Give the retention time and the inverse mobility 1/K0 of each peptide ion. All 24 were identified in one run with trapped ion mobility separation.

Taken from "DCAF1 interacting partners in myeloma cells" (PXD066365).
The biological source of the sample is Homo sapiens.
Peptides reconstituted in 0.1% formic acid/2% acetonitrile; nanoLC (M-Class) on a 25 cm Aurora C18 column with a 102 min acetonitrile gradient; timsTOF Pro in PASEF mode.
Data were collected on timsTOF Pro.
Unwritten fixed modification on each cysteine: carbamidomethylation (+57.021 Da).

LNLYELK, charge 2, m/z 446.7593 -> 1/K0 0.809, RT 57.6 min
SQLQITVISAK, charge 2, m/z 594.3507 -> 1/K0 0.900, RT 66.4 min
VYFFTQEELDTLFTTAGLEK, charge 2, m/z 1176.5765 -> 1/K0 1.275, RT 114.3 min
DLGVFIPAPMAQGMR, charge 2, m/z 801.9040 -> 1/K0 1.028, RT 101.0 min
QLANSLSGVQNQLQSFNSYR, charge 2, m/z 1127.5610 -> 1/K0 1.206, RT 91.7 min
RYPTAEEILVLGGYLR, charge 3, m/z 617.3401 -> 1/K0 0.941, RT 99.8 min
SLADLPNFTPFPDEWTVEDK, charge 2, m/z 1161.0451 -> 1/K0 1.222, RT 108.9 min
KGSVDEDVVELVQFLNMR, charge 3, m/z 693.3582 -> 1/K0 0.944, RT 110.0 min
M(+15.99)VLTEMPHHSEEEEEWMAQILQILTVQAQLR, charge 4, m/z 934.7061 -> 1/K0 1.083, RT 114.1 min
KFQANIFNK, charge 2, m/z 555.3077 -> 1/K0 0.871, RT 47.7 min
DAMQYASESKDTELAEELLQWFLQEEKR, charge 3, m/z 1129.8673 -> 1/K0 1.285, RT 114.8 min
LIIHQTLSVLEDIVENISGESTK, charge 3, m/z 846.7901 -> 1/K0 0.994, RT 116.2 min
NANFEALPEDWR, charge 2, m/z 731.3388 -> 1/K0 0.963, RT 83.7 min
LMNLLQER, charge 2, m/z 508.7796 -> 1/K0 0.852, RT 67.6 min
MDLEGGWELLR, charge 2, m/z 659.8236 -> 1/K0 0.942, RT 98.3 min
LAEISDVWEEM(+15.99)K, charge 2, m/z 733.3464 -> 1/K0 0.974, RT 78.1 min
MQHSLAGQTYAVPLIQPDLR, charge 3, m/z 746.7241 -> 1/K0 0.923, RT 87.2 min
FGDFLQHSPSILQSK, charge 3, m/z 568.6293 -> 1/K0 0.801, RT 82.6 min
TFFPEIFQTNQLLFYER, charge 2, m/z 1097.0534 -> 1/K0 1.228, RT 112.0 min
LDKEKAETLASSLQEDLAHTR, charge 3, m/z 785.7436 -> 1/K0 1.037, RT 77.2 min
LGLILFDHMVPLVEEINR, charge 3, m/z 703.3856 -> 1/K0 0.868, RT 110.6 min
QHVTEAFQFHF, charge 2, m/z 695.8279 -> 1/K0 0.953, RT 82.7 min
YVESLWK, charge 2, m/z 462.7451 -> 1/K0 0.782, RT 61.7 min
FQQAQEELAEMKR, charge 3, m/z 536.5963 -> 1/K0 0.809, RT 52.5 min